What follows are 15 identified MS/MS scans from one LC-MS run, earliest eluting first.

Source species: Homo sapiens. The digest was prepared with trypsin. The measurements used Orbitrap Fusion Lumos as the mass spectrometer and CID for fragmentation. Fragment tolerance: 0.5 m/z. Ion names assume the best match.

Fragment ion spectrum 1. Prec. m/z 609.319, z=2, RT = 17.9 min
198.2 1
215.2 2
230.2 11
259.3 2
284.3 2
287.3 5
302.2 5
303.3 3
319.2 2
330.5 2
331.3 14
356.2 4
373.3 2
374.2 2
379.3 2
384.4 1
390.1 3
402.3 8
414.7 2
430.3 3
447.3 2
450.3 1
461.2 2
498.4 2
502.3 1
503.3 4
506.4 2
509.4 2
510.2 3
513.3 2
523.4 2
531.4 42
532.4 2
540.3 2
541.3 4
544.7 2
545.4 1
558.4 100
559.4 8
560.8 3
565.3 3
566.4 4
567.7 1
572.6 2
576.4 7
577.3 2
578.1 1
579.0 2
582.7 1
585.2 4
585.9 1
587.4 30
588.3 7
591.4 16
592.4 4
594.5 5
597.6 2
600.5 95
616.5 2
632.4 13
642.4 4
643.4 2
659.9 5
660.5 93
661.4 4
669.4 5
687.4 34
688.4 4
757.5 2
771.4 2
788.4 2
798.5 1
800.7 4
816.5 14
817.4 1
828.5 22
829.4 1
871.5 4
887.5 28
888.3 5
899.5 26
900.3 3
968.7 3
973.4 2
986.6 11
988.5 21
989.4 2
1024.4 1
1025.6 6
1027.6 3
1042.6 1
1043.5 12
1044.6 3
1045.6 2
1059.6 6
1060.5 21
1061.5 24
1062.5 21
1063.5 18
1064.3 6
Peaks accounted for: 390.1 (y4), 558.4 (y6), 687.4 (y7), 816.5 (y8), 887.5 (y9), 331.3 (b1), 402.3 (b2), 531.4 (b3), 660.5 (b4), 757.5 (b5), 828.5 (b6), 899.5 (b7), 986.6 (b8), 1043.5 (b9), 215.2 (y2-NH3), 302.2 (y3-NH3), 540.3 (y6-H2O), 541.3 (y6-NH3), 669.4 (y7-H2O), 642.4 (b4-H2O), 1025.6 (b9-H2O), 503.3 (a3), 632.4 (a4), 871.5 (a7), 600.5 (p-H2O(2+)), 532.4 (b3 M+1), 559.4 (y6 M+1), 643.4 (b4-H2O M+1), 661.4 (b4 M+1), 688.4 (y7 M+1), 817.4 (y8 M+1), 829.4 (b6 M+1), 888.3 (y9 M+1), 900.3 (b7 M+1), 1044.6 (b9 M+1)
Leading candidate: [+229.1629]-TAEEPAASGR [99%]

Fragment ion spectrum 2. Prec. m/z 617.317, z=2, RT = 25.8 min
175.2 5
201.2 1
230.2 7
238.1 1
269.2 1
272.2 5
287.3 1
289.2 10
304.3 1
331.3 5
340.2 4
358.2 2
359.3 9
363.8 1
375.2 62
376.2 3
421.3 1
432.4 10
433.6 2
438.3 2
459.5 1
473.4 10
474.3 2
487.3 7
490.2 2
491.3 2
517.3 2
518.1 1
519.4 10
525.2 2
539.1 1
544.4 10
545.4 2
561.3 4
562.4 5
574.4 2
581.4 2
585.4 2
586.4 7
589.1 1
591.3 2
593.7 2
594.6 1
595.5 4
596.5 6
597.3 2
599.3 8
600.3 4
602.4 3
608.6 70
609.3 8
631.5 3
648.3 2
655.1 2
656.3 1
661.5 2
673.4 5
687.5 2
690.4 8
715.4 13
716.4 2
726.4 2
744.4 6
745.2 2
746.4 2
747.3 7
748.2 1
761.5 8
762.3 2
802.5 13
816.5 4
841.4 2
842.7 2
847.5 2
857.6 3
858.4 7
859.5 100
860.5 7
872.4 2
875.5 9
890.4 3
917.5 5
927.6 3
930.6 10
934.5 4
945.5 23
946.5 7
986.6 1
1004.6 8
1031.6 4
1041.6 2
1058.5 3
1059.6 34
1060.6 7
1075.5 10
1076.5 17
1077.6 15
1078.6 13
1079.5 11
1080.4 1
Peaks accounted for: 175.2 (y1), 375.2 (y3), 690.4 (y6), 747.3 (y7), 875.5 (y8), 359.3 (b1), 487.3 (b2), 544.4 (b3), 631.5 (b4), 744.4 (b5), 859.5 (b6), 930.6 (b7), 1059.6 (b8), 585.4 (y5-H2O), 586.4 (y5-NH3), 673.4 (y6-NH3), 857.6 (y8-H2O), 858.4 (y8-NH3), 331.3 (a1), 608.6 (p-H2O(2+)), 376.2 (y3 M+1), 545.4 (b3 M+1), 745.2 (b5 M+1), 748.2 (y7 M+1), 860.5 (b6 M+1), 1060.6 (b8 M+1)
Leading candidate: [+229.1629]-EQGSLDAER [99%]

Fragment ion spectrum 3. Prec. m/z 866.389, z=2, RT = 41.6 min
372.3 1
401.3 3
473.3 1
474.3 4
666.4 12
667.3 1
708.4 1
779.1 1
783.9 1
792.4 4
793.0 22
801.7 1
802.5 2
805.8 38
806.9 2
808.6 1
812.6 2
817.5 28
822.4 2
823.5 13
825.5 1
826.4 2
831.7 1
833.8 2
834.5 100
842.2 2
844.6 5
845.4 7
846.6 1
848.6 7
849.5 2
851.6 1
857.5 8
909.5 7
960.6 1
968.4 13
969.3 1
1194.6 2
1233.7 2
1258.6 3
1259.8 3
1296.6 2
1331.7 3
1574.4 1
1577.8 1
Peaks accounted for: 909.5 (y8), 1258.6 (y11), 474.3 (b2), 708.4 (b4), 823.5 (b5), 1296.6 (b10), 834.5 (y7-H2O), 857.5 (p-H2O(2+))
Leading candidate: [+229.1629]-EDAYDGVTSENM[+15.9949]R [90%]

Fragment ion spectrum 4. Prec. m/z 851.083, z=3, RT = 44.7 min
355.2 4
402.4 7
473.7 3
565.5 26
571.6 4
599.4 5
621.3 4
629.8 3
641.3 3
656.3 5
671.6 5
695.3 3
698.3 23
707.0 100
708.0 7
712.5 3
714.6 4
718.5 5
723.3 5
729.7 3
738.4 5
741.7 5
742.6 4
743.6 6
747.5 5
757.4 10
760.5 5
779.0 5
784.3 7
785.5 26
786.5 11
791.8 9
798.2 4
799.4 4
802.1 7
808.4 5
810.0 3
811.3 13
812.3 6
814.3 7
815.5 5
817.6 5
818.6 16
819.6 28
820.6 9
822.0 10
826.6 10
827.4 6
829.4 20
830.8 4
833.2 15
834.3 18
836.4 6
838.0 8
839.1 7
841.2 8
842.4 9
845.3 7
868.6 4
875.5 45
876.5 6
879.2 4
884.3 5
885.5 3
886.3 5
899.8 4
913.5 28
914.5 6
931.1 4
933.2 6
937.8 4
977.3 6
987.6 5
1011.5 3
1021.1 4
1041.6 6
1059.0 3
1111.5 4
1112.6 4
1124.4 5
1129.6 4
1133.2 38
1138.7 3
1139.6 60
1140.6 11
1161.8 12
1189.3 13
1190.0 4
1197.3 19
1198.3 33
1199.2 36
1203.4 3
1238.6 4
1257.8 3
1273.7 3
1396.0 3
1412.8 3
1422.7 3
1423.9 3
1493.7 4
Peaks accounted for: 402.4 (y3), 987.6 (y10), 1129.6 (y12), 565.5 (y12(2+)), 1412.8 (y15), 707.0 (y15(2+)), 1133.2 (y24(2+)), 599.4 (b5), 656.3 (b6), 785.5 (b7), 913.5 (b8), 1139.6 (b10), 1422.7 (b13), 1493.7 (b14), 818.6 (b16(2+)), 875.5 (b18(2+)), 1189.3 (b24(2+)), 842.4 (y8-NH3), 838.0 (b17-H2O(2+)), 757.4 (a7), 811.3 (y17-H2O(2+) or y17-NH3(2+)), 786.5 (b7 M+1), 914.5 (b8 M+1), 1140.6 (b10 M+1)
Leading candidate: [+229.1629]-GPGASGEQPEPGEAAAGGAAEEARR [99%]

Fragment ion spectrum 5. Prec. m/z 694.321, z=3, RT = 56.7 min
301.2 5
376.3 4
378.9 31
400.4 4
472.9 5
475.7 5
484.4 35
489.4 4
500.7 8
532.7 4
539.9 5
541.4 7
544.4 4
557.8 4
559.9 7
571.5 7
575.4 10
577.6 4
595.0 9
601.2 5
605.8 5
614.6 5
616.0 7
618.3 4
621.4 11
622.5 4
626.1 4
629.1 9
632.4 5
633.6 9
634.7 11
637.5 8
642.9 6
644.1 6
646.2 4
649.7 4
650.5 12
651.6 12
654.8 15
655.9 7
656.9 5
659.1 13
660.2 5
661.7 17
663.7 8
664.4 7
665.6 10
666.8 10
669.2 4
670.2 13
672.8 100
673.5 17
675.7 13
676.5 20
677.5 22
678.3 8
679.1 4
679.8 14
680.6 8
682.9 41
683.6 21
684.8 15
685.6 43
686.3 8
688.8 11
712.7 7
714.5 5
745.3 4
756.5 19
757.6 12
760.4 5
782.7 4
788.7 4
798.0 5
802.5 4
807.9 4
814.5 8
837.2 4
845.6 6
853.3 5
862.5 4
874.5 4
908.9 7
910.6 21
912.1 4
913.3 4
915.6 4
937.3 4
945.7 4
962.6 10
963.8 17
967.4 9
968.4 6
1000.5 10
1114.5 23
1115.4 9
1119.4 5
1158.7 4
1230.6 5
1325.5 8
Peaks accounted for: 659.1 (y5), 756.5 (y6), 378.9 (y6(2+)), 967.4 (y8), 484.4 (y8(2+)), 541.4 (y9(2+)), 605.8 (y10(2+)), 634.7 (y11(2+)), 814.5 (b5), 1000.5 (b7), 1114.5 (b8), 1325.5 (b10), 910.6 (b14(2+)), 682.9 (y12-H2O(2+)), 660.2 (y5 M+1), 968.4 (y8 M+1), 1115.4 (b8 M+1)
Leading candidate: [+229.1629]-DEPQDGENPNPPNWSR [90%]

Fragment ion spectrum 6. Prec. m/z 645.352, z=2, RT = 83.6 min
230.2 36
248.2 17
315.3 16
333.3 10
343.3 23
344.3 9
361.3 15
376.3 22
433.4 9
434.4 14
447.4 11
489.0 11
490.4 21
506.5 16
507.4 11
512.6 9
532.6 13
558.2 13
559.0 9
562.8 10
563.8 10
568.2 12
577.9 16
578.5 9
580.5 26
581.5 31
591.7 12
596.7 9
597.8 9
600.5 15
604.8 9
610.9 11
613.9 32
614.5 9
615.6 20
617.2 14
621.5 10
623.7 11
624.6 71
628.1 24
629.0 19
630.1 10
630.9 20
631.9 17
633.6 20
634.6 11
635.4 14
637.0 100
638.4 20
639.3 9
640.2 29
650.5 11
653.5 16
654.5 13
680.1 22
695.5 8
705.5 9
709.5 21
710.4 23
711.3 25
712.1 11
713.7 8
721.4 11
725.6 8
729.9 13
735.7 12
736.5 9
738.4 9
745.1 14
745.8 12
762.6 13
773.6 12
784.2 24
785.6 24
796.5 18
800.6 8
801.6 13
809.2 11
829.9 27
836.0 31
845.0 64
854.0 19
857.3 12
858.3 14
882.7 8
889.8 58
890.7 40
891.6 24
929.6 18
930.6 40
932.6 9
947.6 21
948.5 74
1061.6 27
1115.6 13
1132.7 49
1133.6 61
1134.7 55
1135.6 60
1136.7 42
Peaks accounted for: 376.3 (y1), 433.4 (y2), 580.5 (y3), 709.5 (y4), 929.6 (y6), 361.3 (b1), 581.5 (b3), 710.4 (b4), 857.3 (b5), 333.3 (a1)
Leading candidate: [+229.1629]-MGYEFGK[+229.1629] [90%]

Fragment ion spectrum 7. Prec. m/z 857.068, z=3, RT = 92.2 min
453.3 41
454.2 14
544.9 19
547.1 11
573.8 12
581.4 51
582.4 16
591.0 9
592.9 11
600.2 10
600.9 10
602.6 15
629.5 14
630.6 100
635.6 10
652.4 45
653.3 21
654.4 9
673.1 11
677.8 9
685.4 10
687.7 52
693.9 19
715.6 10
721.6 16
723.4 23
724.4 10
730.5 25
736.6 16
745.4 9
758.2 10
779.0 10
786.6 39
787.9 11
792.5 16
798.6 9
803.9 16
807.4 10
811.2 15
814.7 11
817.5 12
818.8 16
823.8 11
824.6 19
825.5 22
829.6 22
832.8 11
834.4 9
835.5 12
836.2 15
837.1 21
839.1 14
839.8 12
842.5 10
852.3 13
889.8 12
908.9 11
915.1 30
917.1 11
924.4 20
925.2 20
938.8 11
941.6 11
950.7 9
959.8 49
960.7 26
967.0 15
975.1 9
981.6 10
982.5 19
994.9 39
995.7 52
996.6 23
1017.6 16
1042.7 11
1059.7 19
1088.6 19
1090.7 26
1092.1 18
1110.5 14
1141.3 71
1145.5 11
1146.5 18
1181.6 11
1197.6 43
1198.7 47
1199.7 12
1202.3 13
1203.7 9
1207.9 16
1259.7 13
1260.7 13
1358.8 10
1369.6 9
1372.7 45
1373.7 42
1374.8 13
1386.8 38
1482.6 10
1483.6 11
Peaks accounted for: 453.3 (y3), 581.4 (y4), 652.4 (y5), 723.4 (y6), 981.6 (y8), 1110.5 (y9), 1197.6 (y10), 1017.6 (b6), 1088.6 (b7), 544.9 (b7(2+)), 1145.5 (b8), 1259.7 (b10), 630.6 (b10(2+)), 1372.7 (b11), 730.5 (b12(2+)), 959.8 (b16(2+)), 994.9 (b17(2+)), 835.5 (y7-NH3), 454.2 (y3 M+1), 582.4 (y4 M+1), 653.3 (y5 M+1), 724.4 (y6 M+1), 1373.7 (b11 M+1)
Leading candidate: [+42.0106]-MVEK[+229.1629]EEAGGGISEEEAAQYDR [99%]

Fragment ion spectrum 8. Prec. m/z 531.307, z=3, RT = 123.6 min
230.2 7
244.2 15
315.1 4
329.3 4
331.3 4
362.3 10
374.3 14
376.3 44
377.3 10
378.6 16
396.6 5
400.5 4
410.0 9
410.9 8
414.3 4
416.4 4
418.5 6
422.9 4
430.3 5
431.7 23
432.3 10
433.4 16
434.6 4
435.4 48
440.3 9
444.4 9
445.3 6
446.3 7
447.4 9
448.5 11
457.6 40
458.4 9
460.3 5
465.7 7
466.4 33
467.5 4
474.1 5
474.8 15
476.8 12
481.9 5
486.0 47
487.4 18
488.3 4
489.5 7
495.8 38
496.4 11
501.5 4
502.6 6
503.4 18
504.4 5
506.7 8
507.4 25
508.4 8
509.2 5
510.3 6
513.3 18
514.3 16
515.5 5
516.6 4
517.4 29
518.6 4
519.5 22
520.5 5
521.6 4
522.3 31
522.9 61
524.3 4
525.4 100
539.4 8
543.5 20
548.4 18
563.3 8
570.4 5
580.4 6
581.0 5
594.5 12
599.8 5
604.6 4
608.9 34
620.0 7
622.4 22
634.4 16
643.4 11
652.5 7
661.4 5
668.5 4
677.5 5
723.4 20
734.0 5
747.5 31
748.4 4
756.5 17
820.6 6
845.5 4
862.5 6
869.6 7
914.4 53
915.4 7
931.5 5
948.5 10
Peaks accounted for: 376.3 (y1), 507.4 (y2), 622.4 (y3), 723.4 (y4), 362.3 (y4(2+)), 539.4 (y7(2+)), 643.4 (b4), 756.5 (b5), 869.6 (b6), 435.4 (b6(2+)), 486.0 (b7(2+)), 543.5 (b8(2+)), 608.9 (b9(2+)), 476.8 (b7-H2O(2+)), 374.3 (a2), 487.4 (a3), 525.4 (p-H2O(3+)), 377.3 (y1 M+1), 508.4 (y2 M+1)
Leading candidate: [+229.1629]-DGLQLLTDMK[+229.1629] [99%]

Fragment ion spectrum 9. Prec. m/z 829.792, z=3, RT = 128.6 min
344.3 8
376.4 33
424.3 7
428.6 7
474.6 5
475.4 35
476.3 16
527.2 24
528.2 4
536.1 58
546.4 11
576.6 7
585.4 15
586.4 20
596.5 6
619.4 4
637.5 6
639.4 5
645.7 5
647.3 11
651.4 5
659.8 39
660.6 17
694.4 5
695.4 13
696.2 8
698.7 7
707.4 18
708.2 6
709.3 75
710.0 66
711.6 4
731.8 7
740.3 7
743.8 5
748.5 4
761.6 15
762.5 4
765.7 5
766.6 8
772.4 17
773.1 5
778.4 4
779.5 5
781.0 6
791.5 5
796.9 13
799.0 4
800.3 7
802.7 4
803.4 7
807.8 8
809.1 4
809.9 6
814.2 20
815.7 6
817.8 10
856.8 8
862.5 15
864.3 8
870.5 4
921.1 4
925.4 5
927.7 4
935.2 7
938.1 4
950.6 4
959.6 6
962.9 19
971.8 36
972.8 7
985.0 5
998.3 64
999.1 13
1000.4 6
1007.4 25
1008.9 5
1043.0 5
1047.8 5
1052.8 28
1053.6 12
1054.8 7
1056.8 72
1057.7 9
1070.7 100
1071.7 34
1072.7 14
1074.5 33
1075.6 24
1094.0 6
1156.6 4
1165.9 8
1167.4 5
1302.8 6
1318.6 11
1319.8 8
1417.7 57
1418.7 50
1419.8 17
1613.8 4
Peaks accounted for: 376.4 (y1), 475.4 (y2), 546.4 (y3), 647.3 (y4), 761.6 (y5), 1070.7 (y8), 536.1 (y8(2+)), 585.4 (y9(2+)), 707.4 (y11(2+)), 870.5 (y14(2+)), 935.2 (y15(2+)), 344.3 (b1), 619.4 (b4), 748.5 (b5), 959.6 (b7), 1074.5 (b8), 586.4 (b9(2+)), 1318.6 (b10), 659.8 (b10(2+)), 1417.7 (b11), 709.3 (b11(2+)), 1613.8 (b13), 807.8 (b13(2+)), 921.1 (b15(2+)), 971.8 (b16(2+)), 1007.4 (b17(2+)), 1056.8 (b18(2+)), 762.5 (y5 M+1), 1071.7 (y8 M+1), 1075.6 (b8 M+1), 1319.8 (b10 M+1), 1418.7 (b11 M+1)
Leading candidate: [+229.1629]-NFGAENPDPFVPVLNTAVK[+229.1629] [99%]

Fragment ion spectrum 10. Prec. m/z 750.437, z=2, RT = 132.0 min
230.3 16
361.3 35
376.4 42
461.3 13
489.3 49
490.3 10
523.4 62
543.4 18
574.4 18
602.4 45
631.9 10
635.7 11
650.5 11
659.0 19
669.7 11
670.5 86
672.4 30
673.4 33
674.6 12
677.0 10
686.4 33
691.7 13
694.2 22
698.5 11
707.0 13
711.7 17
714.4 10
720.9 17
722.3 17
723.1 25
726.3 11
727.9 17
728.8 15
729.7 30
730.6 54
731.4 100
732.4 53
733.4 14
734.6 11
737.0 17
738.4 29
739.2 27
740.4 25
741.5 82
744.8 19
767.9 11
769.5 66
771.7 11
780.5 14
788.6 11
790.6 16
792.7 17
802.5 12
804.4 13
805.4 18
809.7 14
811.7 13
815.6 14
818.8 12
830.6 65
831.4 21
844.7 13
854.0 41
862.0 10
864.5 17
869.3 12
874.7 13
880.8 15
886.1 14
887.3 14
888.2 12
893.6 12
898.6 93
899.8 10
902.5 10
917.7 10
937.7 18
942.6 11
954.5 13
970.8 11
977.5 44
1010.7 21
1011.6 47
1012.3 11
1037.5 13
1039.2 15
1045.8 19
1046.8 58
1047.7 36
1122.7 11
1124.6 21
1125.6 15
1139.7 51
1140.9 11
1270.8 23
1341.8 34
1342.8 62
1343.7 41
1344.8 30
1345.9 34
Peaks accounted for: 376.4 (y1), 523.4 (y2), 670.5 (y3), 769.5 (y4), 898.6 (y5), 1011.6 (y6), 1139.7 (y7), 361.3 (b1), 489.3 (b2), 602.4 (b3), 731.4 (b4), 830.6 (b5), 977.5 (b6), 1124.6 (b7), 1122.7 (y7-NH3), 714.4 (b4-NH3), 461.3 (a2), 574.4 (a3), 802.5 (a5), 741.5 (p-H2O(2+)), 490.3 (b2 M+1), 732.4 (b4 M+1), 831.4 (b5 M+1), 1125.6 (b7 M+1), 1140.9 (y7 M+1)
Leading candidate: [+229.1629]-MQIEVFFK[+229.1629] [99%]

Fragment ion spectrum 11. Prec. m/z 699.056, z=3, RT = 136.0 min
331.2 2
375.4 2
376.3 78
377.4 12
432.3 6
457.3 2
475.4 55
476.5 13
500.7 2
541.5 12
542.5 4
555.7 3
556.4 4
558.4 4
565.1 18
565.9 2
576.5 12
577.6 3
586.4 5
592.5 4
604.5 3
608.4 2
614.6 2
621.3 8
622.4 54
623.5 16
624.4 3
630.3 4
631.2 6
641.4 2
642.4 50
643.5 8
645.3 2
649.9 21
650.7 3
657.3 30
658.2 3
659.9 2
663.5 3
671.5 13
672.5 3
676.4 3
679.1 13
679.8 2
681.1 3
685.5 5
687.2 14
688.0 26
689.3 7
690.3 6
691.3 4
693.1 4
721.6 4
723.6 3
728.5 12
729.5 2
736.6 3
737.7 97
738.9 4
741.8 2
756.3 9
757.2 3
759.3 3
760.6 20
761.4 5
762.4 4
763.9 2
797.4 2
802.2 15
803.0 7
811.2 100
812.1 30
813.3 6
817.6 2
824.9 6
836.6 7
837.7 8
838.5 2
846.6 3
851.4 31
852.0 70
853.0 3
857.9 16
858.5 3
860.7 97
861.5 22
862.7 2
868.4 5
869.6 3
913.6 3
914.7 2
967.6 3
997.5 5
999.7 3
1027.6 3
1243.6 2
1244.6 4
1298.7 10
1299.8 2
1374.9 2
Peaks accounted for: 376.3 (y1), 475.4 (y2), 622.4 (y3), 721.6 (y4), 836.6 (y5), 967.6 (y6), 642.4 (y9(2+)), 432.3 (b2), 586.4 (b4), 913.6 (b7), 1027.6 (b8), 565.1 (b9(2+)), 688.0 (b11(2+)), 737.7 (b12(2+)), 811.2 (b13(2+)), 860.7 (b14(2+)), 621.3 (b10-H2O(2+)), 679.1 (b11-H2O(2+)), 728.5 (b12-H2O(2+)), 802.2 (b13-H2O(2+)), 851.4 (b14-H2O(2+)), 671.5 (a5), 377.4 (y1 M+1), 476.5 (y2 M+1), 623.5 (y3 M+1), 914.7 (b7 M+1)
Leading candidate: [+229.1629]-SDPGLLTNTMDVFVK[+229.1629] [99%]

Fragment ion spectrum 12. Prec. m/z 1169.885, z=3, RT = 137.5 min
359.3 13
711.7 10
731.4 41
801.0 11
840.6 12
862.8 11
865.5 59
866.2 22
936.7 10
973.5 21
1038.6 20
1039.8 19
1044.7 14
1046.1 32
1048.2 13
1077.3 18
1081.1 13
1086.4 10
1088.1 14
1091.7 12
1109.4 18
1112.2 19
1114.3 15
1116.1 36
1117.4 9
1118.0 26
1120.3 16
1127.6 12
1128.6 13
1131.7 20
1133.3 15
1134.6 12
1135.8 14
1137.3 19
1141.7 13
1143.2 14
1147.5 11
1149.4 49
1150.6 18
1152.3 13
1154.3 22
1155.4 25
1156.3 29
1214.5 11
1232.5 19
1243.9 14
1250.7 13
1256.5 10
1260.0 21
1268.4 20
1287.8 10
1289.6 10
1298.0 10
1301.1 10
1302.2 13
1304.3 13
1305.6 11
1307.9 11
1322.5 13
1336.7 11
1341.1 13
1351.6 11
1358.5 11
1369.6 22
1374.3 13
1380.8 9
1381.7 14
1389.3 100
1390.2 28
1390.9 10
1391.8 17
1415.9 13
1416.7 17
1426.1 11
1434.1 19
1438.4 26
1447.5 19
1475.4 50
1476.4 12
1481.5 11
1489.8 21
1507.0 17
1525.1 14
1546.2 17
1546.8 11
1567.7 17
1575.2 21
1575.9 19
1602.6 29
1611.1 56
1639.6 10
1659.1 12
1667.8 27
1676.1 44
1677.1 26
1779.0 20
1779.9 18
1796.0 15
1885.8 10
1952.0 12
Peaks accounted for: 801.0 (y13(2+)), 865.5 (y14(2+)), 1268.4 (y21(2+)), 1389.3 (y23(2+)), 1475.4 (y25(2+)), 1525.1 (y26(2+)), 1575.2 (y27(2+)), 359.3 (b1), 731.4 (b5), 973.5 (b7), 1289.6 (b10), 1489.8 (b24(2+)), 1546.2 (b25(2+)), 1611.1 (b26(2+)), 1044.7 (b8 or y27-H2O(3+)), 1232.5 (y20(2+) or b20(2+))
Leading candidate: [+229.1629]-ETVGDLEAMNEMNDELQENARETELELR [99%]

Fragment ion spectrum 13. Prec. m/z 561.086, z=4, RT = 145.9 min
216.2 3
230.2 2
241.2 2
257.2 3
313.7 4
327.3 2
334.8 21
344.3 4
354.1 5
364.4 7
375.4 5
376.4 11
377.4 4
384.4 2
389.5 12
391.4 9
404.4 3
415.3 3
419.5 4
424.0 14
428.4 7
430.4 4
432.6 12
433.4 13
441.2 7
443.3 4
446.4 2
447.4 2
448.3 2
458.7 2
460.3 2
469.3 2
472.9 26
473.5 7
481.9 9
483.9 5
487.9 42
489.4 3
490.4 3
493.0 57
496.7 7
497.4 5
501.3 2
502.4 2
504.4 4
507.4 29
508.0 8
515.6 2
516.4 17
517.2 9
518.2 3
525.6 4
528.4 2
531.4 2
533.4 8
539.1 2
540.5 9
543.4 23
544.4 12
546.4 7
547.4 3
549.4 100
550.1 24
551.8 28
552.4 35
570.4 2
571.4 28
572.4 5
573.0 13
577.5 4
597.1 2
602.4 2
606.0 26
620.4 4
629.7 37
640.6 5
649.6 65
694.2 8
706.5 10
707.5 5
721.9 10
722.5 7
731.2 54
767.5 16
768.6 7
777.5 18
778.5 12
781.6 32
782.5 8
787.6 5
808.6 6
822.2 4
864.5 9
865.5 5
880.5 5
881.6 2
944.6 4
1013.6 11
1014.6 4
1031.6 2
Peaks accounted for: 376.4 (y1), 489.4 (y2), 493.0 (y6(2+)), 549.4 (y7(2+)), 606.0 (y8(2+)), 649.6 (y9(2+)), 433.4 (y9(3+)), 731.2 (y10(2+)), 487.9 (y10(3+)), 571.4 (b3), 334.8 (b4(2+)), 781.6 (b5), 391.4 (b5(2+)), 944.6 (b6), 1031.6 (b7), 516.4 (b7(2+)), 573.0 (b8(2+)), 629.7 (b9(2+)), 540.5 (y7-H2O(2+)), 721.9 (y10-H2O(2+)), 1013.6 (b7-H2O), 507.4 (b7-H2O(2+)), 543.4 (a3), 572.4 (b3 M+1), 782.5 (b5 M+1), 1014.6 (b7-H2O M+1)
Leading candidate: [+229.1629]-IEVPLYSLLEQTHLK[+229.1629] [99%]

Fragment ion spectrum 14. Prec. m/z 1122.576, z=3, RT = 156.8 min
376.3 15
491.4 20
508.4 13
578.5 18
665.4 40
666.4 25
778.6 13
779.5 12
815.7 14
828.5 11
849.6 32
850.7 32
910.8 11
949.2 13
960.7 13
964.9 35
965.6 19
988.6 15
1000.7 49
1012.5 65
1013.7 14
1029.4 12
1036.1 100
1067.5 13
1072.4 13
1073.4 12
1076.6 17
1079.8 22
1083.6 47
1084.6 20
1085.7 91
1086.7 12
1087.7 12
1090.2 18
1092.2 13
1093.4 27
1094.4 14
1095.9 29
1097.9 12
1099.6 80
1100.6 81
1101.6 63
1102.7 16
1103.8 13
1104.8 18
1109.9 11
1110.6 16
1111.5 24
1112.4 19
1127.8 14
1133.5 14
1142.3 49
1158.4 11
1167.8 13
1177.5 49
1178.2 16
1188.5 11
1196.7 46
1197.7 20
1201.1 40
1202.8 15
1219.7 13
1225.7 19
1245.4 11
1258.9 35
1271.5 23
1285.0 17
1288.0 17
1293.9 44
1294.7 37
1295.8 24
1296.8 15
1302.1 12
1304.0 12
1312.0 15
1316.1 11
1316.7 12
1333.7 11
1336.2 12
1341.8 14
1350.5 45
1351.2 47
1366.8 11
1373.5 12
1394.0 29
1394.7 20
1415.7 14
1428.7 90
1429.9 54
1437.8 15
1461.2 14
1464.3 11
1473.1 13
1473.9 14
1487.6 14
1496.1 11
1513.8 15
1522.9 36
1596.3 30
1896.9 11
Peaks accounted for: 508.4 (y4), 849.6 (y7), 1012.5 (y8), 1083.6 (y9), 1196.7 (y10), 1366.8 (y12), 1437.8 (y13), 815.7 (b13(2+)), 964.9 (b16(2+)), 1000.7 (b17(2+)), 1036.1 (b18(2+)), 1085.7 (b19(2+)), 1142.3 (b20(2+)), 1177.5 (b21(2+)), 1258.9 (b22(2+)), 1316.1 (b23(2+)), 1373.5 (b24(2+)), 1522.9 (b27(2+)), 1596.3 (b28(2+)), 665.4 (b5-H2O), 1076.6 (b19-H2O(2+)), 1464.3 (b26-H2O(2+)), 1013.7 (y8 M+1), 1084.6 (y9 M+1), 1197.7 (y10 M+1)
Leading candidate: [+229.1629]-ASHSASYPWEGLNALDAAVLAYNNLSVFR [99%]

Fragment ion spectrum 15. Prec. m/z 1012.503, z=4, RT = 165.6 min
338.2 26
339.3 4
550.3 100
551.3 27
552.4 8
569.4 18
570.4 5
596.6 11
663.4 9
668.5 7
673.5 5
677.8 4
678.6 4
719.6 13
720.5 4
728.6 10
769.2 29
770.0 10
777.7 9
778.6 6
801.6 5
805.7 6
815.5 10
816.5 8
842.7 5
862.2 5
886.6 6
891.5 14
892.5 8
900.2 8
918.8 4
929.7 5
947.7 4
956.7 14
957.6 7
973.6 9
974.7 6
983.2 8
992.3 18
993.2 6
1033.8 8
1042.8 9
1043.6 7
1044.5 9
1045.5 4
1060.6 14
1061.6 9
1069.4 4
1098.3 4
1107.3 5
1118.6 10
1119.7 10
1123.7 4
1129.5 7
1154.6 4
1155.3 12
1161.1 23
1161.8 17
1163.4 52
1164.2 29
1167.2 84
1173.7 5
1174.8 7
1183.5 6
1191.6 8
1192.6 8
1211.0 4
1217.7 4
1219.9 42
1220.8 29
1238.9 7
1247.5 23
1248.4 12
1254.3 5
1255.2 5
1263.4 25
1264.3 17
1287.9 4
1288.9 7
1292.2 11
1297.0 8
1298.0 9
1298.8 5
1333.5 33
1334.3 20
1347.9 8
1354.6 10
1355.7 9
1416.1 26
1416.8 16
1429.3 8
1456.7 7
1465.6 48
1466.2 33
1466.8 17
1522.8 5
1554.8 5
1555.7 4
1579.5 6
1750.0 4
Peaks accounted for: 338.2 (y2), 550.3 (y4), 663.4 (y5), 891.5 (y7), 1118.6 (y9), 1217.7 (y10), 1522.8 (y13), 1247.5 (y22(2+)), 673.5 (b5), 801.6 (b6), 929.7 (b7), 1044.5 (b8), 1191.6 (b9), 1354.6 (b10), 1554.8 (b12), 1042.8 (b17(2+)), 1163.4 (b19(2+)), 1219.9 (b20(2+)), 1263.4 (b21(2+)), 1416.1 (b24(2+)), 1465.6 (b25(2+)), 973.6 (y17-H2O(2+)), 1333.5 (b23-H2O(2+)), 551.3 (y4 M+1), 892.5 (y7 M+1), 1045.5 (b8 M+1), 1355.7 (b10 M+1), 1555.7 (b12 M+1)
Leading candidate: [+229.1629]-AGPSMQQDFYTVEDLATQLLSSAFVNLNNIPDYR [99%]